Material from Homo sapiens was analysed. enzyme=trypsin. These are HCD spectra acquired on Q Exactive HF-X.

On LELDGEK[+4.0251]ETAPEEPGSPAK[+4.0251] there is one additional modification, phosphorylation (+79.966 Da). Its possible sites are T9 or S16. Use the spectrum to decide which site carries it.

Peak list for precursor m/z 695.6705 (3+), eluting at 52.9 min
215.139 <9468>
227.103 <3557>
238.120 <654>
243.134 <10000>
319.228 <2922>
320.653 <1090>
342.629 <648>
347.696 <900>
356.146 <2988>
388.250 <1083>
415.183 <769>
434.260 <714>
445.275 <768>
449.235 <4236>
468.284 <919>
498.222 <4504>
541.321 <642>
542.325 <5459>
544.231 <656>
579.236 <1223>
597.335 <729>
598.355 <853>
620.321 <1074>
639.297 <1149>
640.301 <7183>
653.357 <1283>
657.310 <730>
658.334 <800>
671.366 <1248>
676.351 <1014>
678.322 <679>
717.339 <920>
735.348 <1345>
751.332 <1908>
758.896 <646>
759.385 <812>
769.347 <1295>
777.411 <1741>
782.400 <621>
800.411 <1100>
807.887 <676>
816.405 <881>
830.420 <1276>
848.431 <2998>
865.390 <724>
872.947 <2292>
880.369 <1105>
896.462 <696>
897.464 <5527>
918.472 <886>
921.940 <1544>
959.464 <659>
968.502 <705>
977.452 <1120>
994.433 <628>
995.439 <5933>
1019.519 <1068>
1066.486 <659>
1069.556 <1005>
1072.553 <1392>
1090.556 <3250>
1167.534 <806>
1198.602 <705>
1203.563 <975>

The site is S16, that is, LELDGEK[+4.0251]ETAPEEPGS[+79.9663]PAK[+4.0251]. y9++ at 498.222, y6+ at 640.301 and y9+ at 995.439 can be matched with the modification on S16, but not with it on T9.

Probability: 0.99
What each peak is:
mz,ion
215.139,a2+
227.103,internal PE
243.134,b2+
319.228,y3+
320.653,y6++
356.146,internal PEE
388.250,y4-H3PO4+
415.183,internal ELDG
445.275,y5-H3PO4+
449.235,y9-H3PO4++
498.222,y9++
542.325,y6-H3PO4+
639.297,b6-H2O+
640.301,y6+
657.310,b6+
671.366,y7-H3PO4+
751.332,y7-H2O+
758.896,y15-H3PO4++
769.347,y7+
800.411,y8-H3PO4+
807.887,y15++
816.405,y16-H3PO4++
865.390,y16++
872.947,y17-H3PO4++
880.369,y8-H2O+
897.464,y9-H3PO4+
918.472,b8+
921.940,y17++
968.502,y10-H3PO4+
977.452,y18-H2O++
995.439,y9+
1019.519,b9+
1066.486,y10+
1069.556,y11-H3PO4+
1072.553,b10-H2O+
1090.556,b10+
1167.534,y11+
1198.602,y12-H3PO4+